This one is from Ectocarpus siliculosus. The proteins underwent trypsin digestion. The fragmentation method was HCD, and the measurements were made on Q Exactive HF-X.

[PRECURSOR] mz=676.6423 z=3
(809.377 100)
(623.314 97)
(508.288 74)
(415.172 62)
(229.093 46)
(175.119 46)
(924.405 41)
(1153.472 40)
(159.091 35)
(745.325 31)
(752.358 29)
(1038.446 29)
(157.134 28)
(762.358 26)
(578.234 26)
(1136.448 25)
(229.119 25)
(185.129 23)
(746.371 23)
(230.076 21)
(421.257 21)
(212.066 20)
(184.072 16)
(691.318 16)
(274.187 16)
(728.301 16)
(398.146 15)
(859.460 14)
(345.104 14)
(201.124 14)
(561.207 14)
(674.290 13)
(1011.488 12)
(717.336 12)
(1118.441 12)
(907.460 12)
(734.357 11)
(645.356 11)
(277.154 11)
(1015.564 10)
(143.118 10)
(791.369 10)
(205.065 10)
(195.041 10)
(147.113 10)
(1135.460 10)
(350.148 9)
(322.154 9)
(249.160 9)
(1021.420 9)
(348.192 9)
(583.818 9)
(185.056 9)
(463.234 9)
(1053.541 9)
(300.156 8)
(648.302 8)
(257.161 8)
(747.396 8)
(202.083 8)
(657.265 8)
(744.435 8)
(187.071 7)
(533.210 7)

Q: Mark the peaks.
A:
- 175.119: y1
- 274.187: y2
- 421.257: y3
- 508.288: y4
- 623.314: y5
- 752.358: y6
- 809.377: y7
- 924.405: y8
- 1038.446: y9
- 1153.472: y10
- 229.093: b2
- 415.172: b3
- 578.234: b4
- 691.318: b5
- 762.358: b6
- 257.161: y2-NH3
- 791.369: y7-H2O
- 1021.420: y9-NH3
- 1135.460: y10-H2O
- 1136.448: y10-NH3
- 717.336: y13-NH3(2+)
- 212.066: b2-NH3
- 398.146: b3-NH3
- 561.207: b4-NH3
- 674.290: b5-NH3
- 745.325: b6-NH3
- 734.357: a6
- 157.134: internal LA-CO
- 185.129: internal LA
- 187.071: internal GE
- 201.124: internal ID-CO
- 202.083: internal DN-CO
- 229.119: internal ID
- 230.076: internal DN
- 249.160: internal YL-CO
- 277.154: internal YL
- 300.156: internal AID
- 322.154: internal WY-CO
- 345.104: internal DND
- 348.192: internal YLA
- 350.148: internal WY
- 463.234: internal WYL
- 159.091: Imm-W

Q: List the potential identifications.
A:
- NNWYLAIDNDGEDSFVR 99%

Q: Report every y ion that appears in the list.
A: y1, y2, y3, y4, y5, y6, y7, y8, y9 and y10.

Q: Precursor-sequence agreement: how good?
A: Against the calculated m/z of 676.6413, the error is +1.5 ppm.

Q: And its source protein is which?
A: Uncharacterized protein (Esi_0115_0034, D7FHY2), residues 184 to 200.

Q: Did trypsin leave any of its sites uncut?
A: Count: 0.